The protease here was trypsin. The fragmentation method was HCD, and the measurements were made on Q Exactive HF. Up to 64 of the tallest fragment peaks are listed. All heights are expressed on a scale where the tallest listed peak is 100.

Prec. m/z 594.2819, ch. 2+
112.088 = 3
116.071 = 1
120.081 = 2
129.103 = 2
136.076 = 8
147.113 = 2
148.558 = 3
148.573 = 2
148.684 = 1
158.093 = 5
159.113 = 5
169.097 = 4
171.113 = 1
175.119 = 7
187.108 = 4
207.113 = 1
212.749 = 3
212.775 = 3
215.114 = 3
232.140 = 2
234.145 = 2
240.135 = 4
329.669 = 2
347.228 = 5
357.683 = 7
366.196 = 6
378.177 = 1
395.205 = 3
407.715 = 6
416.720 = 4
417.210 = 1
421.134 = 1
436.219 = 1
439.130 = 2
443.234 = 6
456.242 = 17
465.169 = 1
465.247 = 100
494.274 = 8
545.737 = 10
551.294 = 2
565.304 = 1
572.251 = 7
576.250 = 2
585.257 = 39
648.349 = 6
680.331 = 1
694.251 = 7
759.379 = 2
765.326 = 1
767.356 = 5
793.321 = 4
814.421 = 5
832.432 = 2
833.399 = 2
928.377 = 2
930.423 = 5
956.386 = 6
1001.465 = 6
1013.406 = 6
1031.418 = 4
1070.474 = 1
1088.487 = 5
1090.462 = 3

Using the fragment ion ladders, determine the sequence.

Precursor m/z 594.2819, charge 2+, neutral mass 1186.549 Da.

For the y series, read from the C-terminus and start from water plus a proton (19.018):
y1 147.113: +128.095 = K
y2 234.145: +87.032 = S
y3 347.228: +113.083 = L/I
y? 565.304: +218.076 = possibly A + M(+15.99), or M + S (order not shown)
y? 680.331: +115.027 = D
y? 767.356: +87.025 = S
y? 930.423: +163.067 = Y
y? 1001.465: +71.042 = A
y? 1088.487: +87.022 = S
Delta (MH+ - last y): 99.07 = V

Putting the steps together: VSAYSD[gap 218.076]LSK. This is not a full sequence. L = Leu or Ile.

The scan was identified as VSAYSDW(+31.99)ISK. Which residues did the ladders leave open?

W(+31.99) accounts for the 218.076 gap (calc. 218.069).
Total: 1186.551 Da calculated, 1186.549 Da from the precursor.

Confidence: probable
Fragment assignments: [(147.113, "y1"), (234.145, "y2"), (347.228, "y3"), (565.304, "y4"), (680.331, "y5"), (767.356, "y6"), (930.423, "y7"), (1001.465, "y8"), (1088.487, "y9"), (187.108, "b2"), (129.103, "y1-H2O"), (1070.474, "y9-H2O"), (169.097, "b2-H2O"), (240.135, "b3-H2O"), (159.113, "a2"), (136.076, "imm(Y)")]